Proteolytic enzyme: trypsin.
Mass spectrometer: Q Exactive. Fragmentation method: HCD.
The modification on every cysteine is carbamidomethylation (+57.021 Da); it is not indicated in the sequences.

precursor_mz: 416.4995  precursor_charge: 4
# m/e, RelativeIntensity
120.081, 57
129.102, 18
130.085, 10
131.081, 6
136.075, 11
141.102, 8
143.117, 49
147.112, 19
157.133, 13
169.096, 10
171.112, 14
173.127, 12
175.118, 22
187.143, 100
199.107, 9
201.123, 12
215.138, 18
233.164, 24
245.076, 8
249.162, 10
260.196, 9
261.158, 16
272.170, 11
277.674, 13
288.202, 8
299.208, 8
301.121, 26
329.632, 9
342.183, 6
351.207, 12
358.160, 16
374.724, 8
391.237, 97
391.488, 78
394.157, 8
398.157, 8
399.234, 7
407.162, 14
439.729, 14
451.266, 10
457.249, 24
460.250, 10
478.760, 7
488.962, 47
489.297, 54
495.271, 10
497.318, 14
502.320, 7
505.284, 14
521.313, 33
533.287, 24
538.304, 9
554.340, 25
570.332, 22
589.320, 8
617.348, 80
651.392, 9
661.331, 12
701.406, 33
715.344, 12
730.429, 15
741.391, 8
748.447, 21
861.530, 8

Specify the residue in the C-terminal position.
Arginine [R].

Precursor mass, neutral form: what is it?
That works out to 1661.969 Da: (m/z − 1.00728) × 4.

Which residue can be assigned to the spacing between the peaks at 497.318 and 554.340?
The gap comes to 57.022. The residue that fits is glycine (G), residue mass 57.021.

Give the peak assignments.
175.118	y1 +R
272.170	y2 +P
497.318	y4 +PK
249.162	y4++
554.340	y5 +G
277.674	y5++
701.406	y6 +F
351.207	y6++
521.313	y10++
399.234	y12+++ +PG
451.266	y13+++ +R
488.962	y14+++ +L
391.237	y15++++ +P
199.107	b2 +TP
171.112	a2
120.081	immonium F
391.488	y15++++ iso1
489.297	y14+++ iso1

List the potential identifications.
  TPLRPGGGIIFGPKPR	0.99